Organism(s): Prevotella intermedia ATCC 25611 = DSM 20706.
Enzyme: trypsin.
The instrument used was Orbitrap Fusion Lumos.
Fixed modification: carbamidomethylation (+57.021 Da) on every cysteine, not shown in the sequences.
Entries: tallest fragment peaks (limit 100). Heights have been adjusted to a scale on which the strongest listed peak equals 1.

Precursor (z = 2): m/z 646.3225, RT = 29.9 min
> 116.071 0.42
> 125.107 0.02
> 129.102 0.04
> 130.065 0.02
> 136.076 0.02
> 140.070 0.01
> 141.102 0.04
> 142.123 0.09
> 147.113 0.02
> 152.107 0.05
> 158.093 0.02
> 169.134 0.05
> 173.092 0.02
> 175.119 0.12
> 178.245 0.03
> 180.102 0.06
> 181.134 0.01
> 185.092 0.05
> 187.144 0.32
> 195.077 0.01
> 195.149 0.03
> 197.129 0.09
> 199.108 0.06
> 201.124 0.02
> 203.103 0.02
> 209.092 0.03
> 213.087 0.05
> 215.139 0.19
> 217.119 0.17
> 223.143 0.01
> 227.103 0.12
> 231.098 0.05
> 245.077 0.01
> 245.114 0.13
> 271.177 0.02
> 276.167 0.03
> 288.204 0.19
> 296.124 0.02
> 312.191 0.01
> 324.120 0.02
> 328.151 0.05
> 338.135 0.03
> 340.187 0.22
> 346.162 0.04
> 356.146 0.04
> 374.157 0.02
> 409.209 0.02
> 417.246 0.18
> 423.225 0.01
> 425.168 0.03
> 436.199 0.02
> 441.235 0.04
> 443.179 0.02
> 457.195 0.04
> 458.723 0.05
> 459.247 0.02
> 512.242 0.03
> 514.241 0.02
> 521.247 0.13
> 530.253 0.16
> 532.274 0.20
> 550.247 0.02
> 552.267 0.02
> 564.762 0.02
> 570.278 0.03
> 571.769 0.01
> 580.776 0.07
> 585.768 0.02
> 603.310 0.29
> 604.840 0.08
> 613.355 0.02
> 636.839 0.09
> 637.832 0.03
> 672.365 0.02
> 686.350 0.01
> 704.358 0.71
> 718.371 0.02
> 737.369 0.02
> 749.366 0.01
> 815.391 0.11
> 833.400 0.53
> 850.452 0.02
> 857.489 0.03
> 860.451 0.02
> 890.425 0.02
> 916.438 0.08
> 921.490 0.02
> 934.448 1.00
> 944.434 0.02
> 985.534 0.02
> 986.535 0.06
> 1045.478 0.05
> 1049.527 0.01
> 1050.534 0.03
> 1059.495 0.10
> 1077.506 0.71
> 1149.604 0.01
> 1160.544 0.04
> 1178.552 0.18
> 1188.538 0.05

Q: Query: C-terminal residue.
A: R = arginine.

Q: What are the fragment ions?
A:
y1-NH3: 158.093
TA internal: 173.092
y1: 175.119
a2: 187.144
b2-H2O: 197.129
TE-CO internal: 203.103
TE-H2O internal: 213.087
b2: 215.139
TE[+14.0157]-CO internal: 217.119
TE[+14.0157]-H2O internal: 227.103
TE internal: 231.098
DE internal: 245.077
TE[+14.0157] internal: 245.114
y2-NH3: 271.177
y2: 288.204
TE[+14.0157]T-H2O internal: 328.151
b3-H2O: 340.187
TE[+14.0157]T internal: 346.162
E[+14.0157]TE-H2O internal: 356.146
E[+14.0157]TE internal: 374.157
y3: 417.246
b4-H2O: 441.235
y8-H2O++: 458.723
b4: 459.247
y9-H2O++: 530.253
y4: 532.274
b5-H2O: 570.278
y10-H2O++: 580.776
y5: 603.310
y6-H2O: 686.350
y6: 704.358
y7-H2O: 815.391
y7: 833.400
y8-H2O: 916.438
y8: 934.448
y9-H2O: 1059.495
y9: 1077.506
y10-H2O: 1160.544
y10: 1178.552

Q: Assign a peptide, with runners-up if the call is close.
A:
  LTE[+14.0157]TETADELR 90%

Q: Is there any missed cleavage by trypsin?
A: Zero missed sites.

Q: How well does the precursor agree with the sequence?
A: Referenced to the computed m/z of 646.3224, the error is +0.1 ppm.

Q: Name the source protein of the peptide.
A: Peptidase M13 (CTM53_01135, A0AAJ3RQY7), residues 294 to 304; the same sequence is also encoded elsewhere (other genes: 13).

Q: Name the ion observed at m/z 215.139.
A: The ion observed at m/z 215.139 is b2. It represents the first 2 residues (LT), charge 1+.